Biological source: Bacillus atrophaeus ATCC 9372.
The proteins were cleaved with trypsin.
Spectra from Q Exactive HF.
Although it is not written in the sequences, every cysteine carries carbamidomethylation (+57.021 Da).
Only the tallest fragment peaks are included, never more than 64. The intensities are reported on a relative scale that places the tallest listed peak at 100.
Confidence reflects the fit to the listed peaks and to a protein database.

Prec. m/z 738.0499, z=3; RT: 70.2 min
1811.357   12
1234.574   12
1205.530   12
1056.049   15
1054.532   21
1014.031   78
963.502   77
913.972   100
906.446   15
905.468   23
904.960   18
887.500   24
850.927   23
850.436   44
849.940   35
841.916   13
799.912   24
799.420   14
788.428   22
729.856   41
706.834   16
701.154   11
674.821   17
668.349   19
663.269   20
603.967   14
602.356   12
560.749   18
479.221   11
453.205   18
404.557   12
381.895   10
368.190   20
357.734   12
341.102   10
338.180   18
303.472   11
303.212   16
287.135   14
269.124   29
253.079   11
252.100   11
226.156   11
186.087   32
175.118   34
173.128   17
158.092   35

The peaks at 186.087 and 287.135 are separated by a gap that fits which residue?
For a gap of 101.048, the match is threonine (T), with residue mass 101.048.

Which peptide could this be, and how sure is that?
NATVQTYVRYEVGEGIEKR
Assignment confidence: 0.99
Not ruled out: none

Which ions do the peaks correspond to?
a2 = 158.092, y1 = 175.118, b2 = 186.087, b3-H2O = 269.124, b3 = 287.135, y2 = 303.212, b4-H2O = 368.190, y5 = 602.356, y11 2+ = 668.349, y7 = 788.428, y13 2+ = 799.420, y14 2+ = 849.940, y14 2+ isotope = 850.436, y8 = 887.500, y15-H2O 2+ = 904.960, y15-NH3 2+ = 905.468, y15 2+ = 913.972, y16 2+ = 963.502, y17 2+ = 1014.031